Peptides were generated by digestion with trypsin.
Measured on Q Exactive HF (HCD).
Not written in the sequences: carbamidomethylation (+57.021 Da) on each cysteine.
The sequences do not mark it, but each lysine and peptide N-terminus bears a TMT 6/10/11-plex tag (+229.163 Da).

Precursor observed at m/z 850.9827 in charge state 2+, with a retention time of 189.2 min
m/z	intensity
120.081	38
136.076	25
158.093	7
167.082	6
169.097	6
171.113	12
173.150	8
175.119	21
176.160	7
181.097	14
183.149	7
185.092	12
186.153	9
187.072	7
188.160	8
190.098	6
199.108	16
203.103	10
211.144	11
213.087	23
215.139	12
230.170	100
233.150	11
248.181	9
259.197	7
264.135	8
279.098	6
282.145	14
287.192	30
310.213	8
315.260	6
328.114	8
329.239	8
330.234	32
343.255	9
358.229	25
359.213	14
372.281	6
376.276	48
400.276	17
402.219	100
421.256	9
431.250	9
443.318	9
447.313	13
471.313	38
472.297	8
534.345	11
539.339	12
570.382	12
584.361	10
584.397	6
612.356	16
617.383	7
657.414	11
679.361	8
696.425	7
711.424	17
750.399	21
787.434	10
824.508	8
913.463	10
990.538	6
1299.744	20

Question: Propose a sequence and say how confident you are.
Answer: GDPLVLVNGGEVFR
Certainty: almost certain

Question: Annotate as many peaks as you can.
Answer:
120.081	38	F immonium
136.076	25	?
158.093	7	y_1-NH3
167.082	6	?
169.097	6	?
171.113	12	?
173.150	8	?
175.119	21	y_1
176.160	7	?
181.097	14	?
183.149	7	?
185.092	12	?
186.153	9	?
187.072	7	?
188.160	8	?
190.098	6	?
199.108	16	?
203.103	10	?
211.144	11	?
213.087	23	?
215.139	12	?
230.170	100	intact tag
233.150	11	?
248.181	9	?
259.197	7	a_1
264.135	8	?
279.098	6	?
282.145	14	?
287.192	30	b_1
310.213	8	internal PLV
315.260	6	?
328.114	8	?
329.239	8	?
330.234	32	?
343.255	9	?
358.229	25	?
359.213	14	?
372.281	6	?
376.276	48	?
400.276	17	?
402.219	100	b_2
421.256	9	y_3
431.250	9	?
443.318	9	?
447.313	13	?
471.313	38	?
472.297	8	?
534.345	11	?
539.339	12	?
570.382	12	?
584.361	10	a_4
584.397	6	?
612.356	16	b_4
617.383	7	?
657.414	11	?
679.361	8	?
696.425	7	?
711.424	17	b_5
750.399	21	?
787.434	10	?
824.508	8	b_6
913.463	10	?
990.538	6	y_9
1299.744	20	y_12
Likely interfering peptide: YAGTGAYDETVAAIDAAM[Oxidation]SAK, charge 3, m/z 850.77; its peaks: y_1 376.276, y_2 447.313, y_3 534.345, b_5 679.361, b_6 750.399, b_7 913.463